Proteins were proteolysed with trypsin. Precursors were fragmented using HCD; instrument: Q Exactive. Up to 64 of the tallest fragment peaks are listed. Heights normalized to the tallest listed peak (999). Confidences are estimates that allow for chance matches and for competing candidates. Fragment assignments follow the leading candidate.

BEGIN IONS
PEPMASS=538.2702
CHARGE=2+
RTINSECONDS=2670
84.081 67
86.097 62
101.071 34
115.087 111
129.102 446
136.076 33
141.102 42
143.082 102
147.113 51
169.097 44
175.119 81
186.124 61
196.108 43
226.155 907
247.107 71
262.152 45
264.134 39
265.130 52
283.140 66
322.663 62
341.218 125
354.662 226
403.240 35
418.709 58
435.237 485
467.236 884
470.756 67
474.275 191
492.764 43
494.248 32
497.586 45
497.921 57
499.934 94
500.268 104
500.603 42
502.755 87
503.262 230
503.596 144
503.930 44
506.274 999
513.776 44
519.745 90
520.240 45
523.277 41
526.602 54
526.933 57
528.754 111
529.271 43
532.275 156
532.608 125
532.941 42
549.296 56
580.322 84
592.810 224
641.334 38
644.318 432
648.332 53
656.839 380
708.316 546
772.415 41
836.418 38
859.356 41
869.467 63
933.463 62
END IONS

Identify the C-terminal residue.
Arginine (R).

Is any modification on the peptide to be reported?
Yes. Modification list: oxidation on M6 and oxidation on M9.

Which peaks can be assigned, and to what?
175.12 = y1 +R, 708.32 = y6, 354.66 = y6++, 836.42 = y7 +K, 418.71 = y7++, 933.46 = y8 +P, 467.24 = y8++, 502.76 = y9++ +A, 143.08 = b2 +AA, 644.32 = y6-CH4SO, 322.66 = y6-CH4SO++, 772.42 = y7-CH4SO, 869.47 = y8-CH4SO, 435.24 = y8-CH4SO++, 470.76 = y9-CH4SO++, 115.09 = a2, 506.27 = precursor-CH4SO++, 529.27 = precursor-H2O++, 84.08 = imm K-NH3

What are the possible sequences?
AAPKPM(+15.99)AAM(+15.99)R [85%]